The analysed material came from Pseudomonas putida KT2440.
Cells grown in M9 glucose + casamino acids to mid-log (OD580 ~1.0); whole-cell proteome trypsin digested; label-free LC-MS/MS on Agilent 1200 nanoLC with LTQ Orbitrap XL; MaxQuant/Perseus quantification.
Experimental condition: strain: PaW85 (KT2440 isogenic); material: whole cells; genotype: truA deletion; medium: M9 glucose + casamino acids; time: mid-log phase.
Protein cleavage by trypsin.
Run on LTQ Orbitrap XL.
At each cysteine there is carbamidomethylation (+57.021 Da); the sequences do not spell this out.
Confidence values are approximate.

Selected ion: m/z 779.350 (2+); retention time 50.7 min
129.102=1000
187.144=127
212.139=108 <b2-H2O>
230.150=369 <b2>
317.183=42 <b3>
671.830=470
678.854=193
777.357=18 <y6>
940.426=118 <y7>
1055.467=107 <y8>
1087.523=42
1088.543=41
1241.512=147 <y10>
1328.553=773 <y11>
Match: TKSGEDYCNTLNR (90%)
PTMs: only the fixed ones
Molecular formula: C62H100N20O25S
Calculated monoisotopic mass: 1556.6889 Da
Matched intensity: 47%
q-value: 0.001
Protein: Glycosyltransferase (PP_4940, Q88D87)
Position in protein: 184-196
Protein's organism: Pseudomonas putida